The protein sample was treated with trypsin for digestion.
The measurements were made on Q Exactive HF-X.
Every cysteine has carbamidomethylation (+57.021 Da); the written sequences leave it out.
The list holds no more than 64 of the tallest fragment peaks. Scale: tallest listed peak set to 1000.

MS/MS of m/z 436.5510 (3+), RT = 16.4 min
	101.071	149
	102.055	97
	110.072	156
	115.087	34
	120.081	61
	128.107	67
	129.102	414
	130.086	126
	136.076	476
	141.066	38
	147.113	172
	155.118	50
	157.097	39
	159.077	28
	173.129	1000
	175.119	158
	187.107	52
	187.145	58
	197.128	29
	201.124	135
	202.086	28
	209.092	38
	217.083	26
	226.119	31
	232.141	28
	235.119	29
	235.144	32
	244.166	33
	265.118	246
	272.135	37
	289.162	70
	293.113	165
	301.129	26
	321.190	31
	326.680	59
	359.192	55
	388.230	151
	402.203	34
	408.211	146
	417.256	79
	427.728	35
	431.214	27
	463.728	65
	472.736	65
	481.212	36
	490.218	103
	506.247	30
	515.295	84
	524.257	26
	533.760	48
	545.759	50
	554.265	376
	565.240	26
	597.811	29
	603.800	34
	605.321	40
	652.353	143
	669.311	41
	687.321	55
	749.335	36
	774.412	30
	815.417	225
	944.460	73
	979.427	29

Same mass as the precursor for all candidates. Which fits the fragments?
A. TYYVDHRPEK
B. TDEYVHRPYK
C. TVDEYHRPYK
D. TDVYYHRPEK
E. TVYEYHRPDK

Option E. Counting the matched b and y ions gives 4 for A, 3 for B, 4 for C, 4 for D and 12 for E.

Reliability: 99%
Fragment assignments: a2+ 173.129, imm. Y 136.076, y1-H2O+ 129.102, y8++ 554.265, int(YE-CO) 265.118, y6+ 815.417, y1+ 147.113, int(YE) 293.113, imm. H 110.072, y6++ 408.211, y5+ 652.353, b2+ 201.124, y1-NH3+ 130.086, imm. E 102.055, y4+ 515.295, y7+ 944.460, y7-H2O++ 463.728, y7++ 472.736, y5++ 326.680, y3+ 359.192, y9++ 603.800, int(HRPD) 506.247, int(YH) 301.129